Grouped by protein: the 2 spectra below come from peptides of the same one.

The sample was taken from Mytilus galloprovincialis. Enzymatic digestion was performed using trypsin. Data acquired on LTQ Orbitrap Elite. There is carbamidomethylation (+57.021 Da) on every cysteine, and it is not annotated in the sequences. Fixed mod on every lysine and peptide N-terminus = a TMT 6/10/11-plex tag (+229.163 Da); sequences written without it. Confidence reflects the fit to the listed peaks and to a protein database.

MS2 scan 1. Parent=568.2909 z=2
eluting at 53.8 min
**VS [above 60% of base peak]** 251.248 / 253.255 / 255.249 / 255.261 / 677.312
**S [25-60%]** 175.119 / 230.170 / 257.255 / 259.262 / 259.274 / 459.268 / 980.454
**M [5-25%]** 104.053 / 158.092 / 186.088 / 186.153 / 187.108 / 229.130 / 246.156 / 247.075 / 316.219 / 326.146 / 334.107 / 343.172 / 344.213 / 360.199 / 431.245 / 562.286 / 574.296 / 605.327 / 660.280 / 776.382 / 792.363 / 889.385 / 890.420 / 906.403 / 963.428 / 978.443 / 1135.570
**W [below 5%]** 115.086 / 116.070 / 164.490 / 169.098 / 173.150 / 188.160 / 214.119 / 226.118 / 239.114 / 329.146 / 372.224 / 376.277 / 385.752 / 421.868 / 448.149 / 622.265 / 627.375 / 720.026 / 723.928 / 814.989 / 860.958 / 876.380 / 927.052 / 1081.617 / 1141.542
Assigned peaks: [(175.119, "y1+"), (246.156, "y2+"), (360.199, "y3+"), (459.268, "y4+"), (574.296, "y5+"), (792.363, "y7+"), (344.213, "b1+"), (431.245, "b2+"), (562.286, "b3+"), (677.312, "b4+"), (776.382, "b5+"), (890.420, "b6+"), (158.092, "y1-NH3+"), (229.130, "y2-NH3+"), (343.172, "y3-NH3+"), (660.280, "b4-NH3+"), (316.219, "a1+"), (1135.570, "parent+"), (329.146, "int(DVN)"), (334.107, "int(SMD)"), (104.053, "imm. M"), (230.170, "whole tag")]
Sequences that fit: {"NSMDVNAR": "99%"}

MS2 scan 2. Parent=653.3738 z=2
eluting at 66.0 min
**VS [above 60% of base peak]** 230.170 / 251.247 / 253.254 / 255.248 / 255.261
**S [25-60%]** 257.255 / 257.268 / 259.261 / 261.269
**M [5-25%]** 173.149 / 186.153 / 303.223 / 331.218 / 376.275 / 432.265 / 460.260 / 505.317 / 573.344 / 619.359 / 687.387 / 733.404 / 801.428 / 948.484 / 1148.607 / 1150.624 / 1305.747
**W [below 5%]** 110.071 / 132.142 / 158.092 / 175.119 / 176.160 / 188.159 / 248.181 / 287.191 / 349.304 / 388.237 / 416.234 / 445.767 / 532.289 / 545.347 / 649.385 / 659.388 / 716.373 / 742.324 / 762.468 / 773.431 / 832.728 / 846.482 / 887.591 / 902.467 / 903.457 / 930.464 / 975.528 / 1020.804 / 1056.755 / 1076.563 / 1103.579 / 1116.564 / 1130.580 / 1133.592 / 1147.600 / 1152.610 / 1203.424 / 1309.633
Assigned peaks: [(376.275, "y1+"), (505.317, "y2+"), (619.359, "y3+"), (733.404, "y4+"), (846.482, "y5+"), (975.528, "y6+"), (331.218, "b1+"), (460.260, "b2+"), (573.344, "b3+"), (687.387, "b4+"), (801.428, "b5+"), (930.464, "b6+"), (716.373, "y4-NH3+"), (303.223, "a1+"), (432.265, "a2+"), (545.347, "a3+"), (659.388, "a4+"), (773.431, "a5+"), (230.170, "whole tag")]
Sequences that fit: {"TELNNEK": "99%"}

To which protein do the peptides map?
Vitellogenin domain-containing protein (MGAL_10B060088, A0A8B6F476).